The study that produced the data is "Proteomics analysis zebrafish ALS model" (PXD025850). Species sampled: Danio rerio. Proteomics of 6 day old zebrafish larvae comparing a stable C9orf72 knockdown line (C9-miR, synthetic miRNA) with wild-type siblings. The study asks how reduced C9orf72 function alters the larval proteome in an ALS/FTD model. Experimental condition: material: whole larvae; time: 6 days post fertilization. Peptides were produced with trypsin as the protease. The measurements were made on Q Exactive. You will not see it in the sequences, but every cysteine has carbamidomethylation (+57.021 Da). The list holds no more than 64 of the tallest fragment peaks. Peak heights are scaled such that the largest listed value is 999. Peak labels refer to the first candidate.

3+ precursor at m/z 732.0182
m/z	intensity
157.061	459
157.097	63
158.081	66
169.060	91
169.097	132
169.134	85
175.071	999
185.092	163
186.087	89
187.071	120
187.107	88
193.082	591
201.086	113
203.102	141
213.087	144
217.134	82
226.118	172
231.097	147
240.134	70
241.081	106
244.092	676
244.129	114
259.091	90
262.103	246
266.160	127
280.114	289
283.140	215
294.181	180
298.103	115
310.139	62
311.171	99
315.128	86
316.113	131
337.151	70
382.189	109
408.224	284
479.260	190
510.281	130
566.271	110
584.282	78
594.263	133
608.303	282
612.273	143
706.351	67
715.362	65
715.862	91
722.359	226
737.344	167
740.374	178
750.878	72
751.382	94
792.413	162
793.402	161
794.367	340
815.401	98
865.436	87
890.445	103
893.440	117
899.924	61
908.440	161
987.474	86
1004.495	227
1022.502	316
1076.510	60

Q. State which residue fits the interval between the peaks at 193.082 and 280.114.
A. They sit 87.032 apart, and that matches serine (S) (residue mass 87.032).

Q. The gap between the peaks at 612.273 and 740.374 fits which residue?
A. The gap comes to 128.101. The residue that fits is lysine (K), residue mass 128.095.

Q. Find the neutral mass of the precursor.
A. 2193.033 Da, found by subtracting 1.00728 from the m/z and multiplying the difference by 3.

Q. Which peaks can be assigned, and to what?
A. [(193.082, "y2"), (280.114, "y3"), (231.097, "b2"), (612.273, "b5"), (740.374, "b6"), (1022.502, "b9"), (715.362, "b13^2"), (750.878, "b14^2"), (815.401, "b15^2"), (908.440, "b17^2"), (175.071, "y2-H2O"), (262.103, "y3-H2O"), (213.087, "b2-H2O"), (310.139, "b3-H2O"), (594.263, "b5-H2O"), (722.359, "b6-H2O"), (890.445, "b8-H2O"), (1004.495, "b9-H2O"), (706.351, "b13-H2O^2"), (899.924, "b17-NH3^2"), (203.102, "a2"), (584.282, "a5"), (157.097, "int. GV"), (169.060, "int. EG-H2O"), (169.097, "int. PA"), (186.087, "int. AN"), (187.071, "int. EG"), (187.107, "int. VS"), (201.086, "int. AE"), (226.118, "int. GVS-H2O"), (241.081, "int. EE-H2O"), (244.129, "int. GVS"), (259.091, "int. EE"), (266.160, "int. HK"), (283.140, "int. PAN"), (294.181, "int. PPV"), (298.103, "int. EEG-H2O"), (311.171, "int. PVN"), (315.128, "int. NAE"), (316.113, "int. EEG"), (382.189, "int. PFH"), (408.224, "int. NPPV"), (479.260, "int. PPVNA"), (510.281, "int. PFHK"), (608.303, "int. PPVNAE"), (715.862, "b13^2 isotope"), (751.382, "b14^2 isotope")]

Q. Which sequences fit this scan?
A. ETPFHKPANPPVNAEEGVSSS [near certain]

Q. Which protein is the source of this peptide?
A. Synaptophysin-like 2a (sypl2a, F1Q7F9), residues 215 to 235.